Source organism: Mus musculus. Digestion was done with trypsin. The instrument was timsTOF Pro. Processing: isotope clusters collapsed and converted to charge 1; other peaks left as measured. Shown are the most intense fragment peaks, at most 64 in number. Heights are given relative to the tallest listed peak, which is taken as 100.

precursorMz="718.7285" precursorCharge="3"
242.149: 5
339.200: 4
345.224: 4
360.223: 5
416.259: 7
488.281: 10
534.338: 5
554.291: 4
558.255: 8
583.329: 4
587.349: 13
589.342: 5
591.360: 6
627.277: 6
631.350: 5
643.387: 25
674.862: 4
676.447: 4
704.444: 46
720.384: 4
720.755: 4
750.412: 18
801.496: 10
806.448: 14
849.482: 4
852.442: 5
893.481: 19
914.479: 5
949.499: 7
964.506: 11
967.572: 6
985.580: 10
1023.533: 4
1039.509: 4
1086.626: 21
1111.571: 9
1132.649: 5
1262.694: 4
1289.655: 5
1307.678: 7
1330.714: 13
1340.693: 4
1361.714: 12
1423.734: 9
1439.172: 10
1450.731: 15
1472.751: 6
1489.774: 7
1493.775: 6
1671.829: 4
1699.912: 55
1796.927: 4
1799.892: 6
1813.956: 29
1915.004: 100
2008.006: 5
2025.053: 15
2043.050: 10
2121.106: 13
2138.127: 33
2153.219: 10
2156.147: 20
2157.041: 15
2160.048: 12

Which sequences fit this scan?
AVLHLGLPPSFESYVQAIGR (almost certain, 99%)

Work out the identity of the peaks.
345.224,y3
416.259,y4
643.387,y6
806.448,y7
893.481,y8
1450.731,y13
534.338,b5
591.360,b6
704.444,b7
801.496,b8
985.580,b10
1132.649,b11
631.350,b12(2+)
674.862,b13(2+)
967.572,b10-18
1330.714,b13-18
1493.775,b14-18
676.447,a7
242.149,AIG internal
558.255,PPSFE internal

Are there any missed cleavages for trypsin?
The peptide contains none.

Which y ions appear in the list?
y3, y4, y6, y7, y8 and y13.